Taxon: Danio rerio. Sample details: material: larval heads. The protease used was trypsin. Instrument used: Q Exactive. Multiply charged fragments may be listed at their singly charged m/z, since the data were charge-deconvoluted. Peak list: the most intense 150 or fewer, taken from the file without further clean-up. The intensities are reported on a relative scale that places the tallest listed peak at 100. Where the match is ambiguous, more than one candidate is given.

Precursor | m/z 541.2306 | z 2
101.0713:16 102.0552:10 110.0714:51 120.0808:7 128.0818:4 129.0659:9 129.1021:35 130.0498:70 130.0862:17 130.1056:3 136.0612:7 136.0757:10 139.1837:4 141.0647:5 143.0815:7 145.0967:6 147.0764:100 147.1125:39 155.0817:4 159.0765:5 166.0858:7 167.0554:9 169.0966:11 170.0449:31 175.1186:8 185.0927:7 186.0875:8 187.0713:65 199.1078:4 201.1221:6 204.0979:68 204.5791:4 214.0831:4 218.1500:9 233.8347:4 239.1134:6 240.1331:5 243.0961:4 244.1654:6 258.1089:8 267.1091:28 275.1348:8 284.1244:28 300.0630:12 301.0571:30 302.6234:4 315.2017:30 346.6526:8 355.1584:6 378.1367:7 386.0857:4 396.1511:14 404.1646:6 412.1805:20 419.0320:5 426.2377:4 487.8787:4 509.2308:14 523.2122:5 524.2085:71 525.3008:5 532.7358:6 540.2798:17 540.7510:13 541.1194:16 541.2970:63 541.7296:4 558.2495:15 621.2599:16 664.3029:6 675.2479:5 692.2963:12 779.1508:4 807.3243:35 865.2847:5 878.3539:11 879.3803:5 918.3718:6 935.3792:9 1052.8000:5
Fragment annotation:
Imm-Q	101.0713
Imm-E	102.0552
Imm-H	110.0714
y1-H2O	129.0659
y1-NH3	130.0498
y1	147.0764
internal PA	169.0966
y2-H2O	186.0875
y2-NH3	187.0713
y2	204.0979
a2	239.1134
y3-NH3	258.1089
b2	267.1091
y3	275.1348
internal PAD	284.1244
b5-NH3^2	302.6234
b6^2	346.6526
internal EQP	355.1584
b3-H2O	378.1367
b3	396.1511
b7^2	404.1646
internal QPAD	412.1805
b4	524.2085
y6	558.2495
b5	621.2599
a6	664.3029
b6	692.2963
b7	807.3243
b8	878.3539
b9	935.3792
First choice: HEEQPADAGQ (99%)
Modified residues: none
Error: -0.5 ppm
Intensity explained: 58%
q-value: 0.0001
Protein's organism: Danio rerio
Observed mass: 1080.447 Da
Stretches of unproven order: H1-E2